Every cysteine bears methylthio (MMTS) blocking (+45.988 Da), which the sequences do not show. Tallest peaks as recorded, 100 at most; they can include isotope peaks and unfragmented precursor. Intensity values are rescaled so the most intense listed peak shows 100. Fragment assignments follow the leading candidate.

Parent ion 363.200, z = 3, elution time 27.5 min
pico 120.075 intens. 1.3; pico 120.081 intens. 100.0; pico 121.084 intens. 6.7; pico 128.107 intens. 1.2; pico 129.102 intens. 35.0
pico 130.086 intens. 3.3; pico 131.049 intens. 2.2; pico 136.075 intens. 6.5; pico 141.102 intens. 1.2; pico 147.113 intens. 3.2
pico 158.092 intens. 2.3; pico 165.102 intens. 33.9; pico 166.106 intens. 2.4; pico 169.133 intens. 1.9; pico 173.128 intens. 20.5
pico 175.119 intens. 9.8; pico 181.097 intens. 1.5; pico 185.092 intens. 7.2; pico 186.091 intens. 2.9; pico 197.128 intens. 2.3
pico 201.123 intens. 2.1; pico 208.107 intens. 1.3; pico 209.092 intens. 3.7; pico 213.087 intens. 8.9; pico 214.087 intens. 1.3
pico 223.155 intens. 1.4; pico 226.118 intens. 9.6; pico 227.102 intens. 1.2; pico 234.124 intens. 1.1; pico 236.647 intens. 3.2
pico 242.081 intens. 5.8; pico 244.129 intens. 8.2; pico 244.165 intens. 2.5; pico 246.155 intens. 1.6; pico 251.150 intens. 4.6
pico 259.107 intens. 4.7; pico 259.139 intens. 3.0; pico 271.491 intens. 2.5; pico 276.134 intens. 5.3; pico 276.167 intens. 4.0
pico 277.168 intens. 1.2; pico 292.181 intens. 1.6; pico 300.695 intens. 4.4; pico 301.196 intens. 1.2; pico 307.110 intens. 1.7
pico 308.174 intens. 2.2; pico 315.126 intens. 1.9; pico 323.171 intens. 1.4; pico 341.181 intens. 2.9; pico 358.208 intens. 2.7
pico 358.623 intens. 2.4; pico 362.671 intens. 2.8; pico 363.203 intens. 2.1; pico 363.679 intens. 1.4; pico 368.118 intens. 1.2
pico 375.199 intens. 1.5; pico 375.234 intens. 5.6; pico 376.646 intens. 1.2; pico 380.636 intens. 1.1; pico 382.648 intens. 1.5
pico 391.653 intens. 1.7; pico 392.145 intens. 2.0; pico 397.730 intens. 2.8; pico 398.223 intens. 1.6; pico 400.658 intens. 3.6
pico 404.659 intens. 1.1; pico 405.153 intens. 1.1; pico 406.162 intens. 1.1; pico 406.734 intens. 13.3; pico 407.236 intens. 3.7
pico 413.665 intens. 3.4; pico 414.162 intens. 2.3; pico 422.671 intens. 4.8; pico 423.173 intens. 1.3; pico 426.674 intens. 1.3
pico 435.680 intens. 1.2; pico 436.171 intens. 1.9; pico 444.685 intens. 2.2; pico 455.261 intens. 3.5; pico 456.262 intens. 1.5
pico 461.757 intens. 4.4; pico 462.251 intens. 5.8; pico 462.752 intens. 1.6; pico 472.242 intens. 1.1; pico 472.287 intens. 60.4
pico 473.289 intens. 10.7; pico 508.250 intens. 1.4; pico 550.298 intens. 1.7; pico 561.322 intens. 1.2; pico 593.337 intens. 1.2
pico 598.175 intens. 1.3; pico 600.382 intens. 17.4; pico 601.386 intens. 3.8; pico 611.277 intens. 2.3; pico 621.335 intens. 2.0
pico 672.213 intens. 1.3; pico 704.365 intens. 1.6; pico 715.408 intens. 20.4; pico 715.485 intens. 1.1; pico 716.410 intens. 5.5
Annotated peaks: F immonium = 120.08; F immonium M+1 = 121.08; y1-NH3+ = 158.09; int(PV-CO) = 169.13; int(VT-CO) = 173.13; y1+ = 175.12; int(PD-CO) = 185.09; int(PV) = 197.13; int(VT) = 201.12; int(PD) = 213.09; int(QP) = 226.12; y4++ = 236.65; int(DK) = 244.13; b2-NH3+ = 259.11; y2-NH3+ = 259.14; y7+++ = 271.49; b2+ = 276.13; y2+ = 276.17; y2+ M+1 = 277.17; y5-NH3++ = 292.18; y5++ = 300.70; y5++ M+1 = 301.20; int(PDK) = 341.18; y6++ = 358.21; p+++ = 363.20; y3+ = 375.23; y7-H2O++ = 397.73; y7-NH3++ = 398.22; y7++ = 406.73; y7++ M+1 = 407.24; y4-NH3+ = 455.26; y4-NH3+ M+1 = 456.26; y8-H2O++ = 461.76; y8-NH3++ = 462.25; y8-NH3++ M+1 = 462.75; y4+ = 472.29; y4+ M+1 = 473.29; y5+ = 600.38; y5+ M+1 = 601.39; y6+ = 715.41; y6+ M+1 = 716.41
Call: FQPDKPVTR
How sure: 99%
Not ruled out: -
PTMs: none
Formula: C49H78N14O14
Bond coverage: 7 of 8
Neutral mass: 1086.578 Da
Order not fixed by the main ion series: F1-Q2

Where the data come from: Species sampled: Marchantia polymorpha. Proteins were subjected to digestion with trypsin. Peptides were fragmented with HCD and the spectra were recorded on Orbitrap Exploris 480.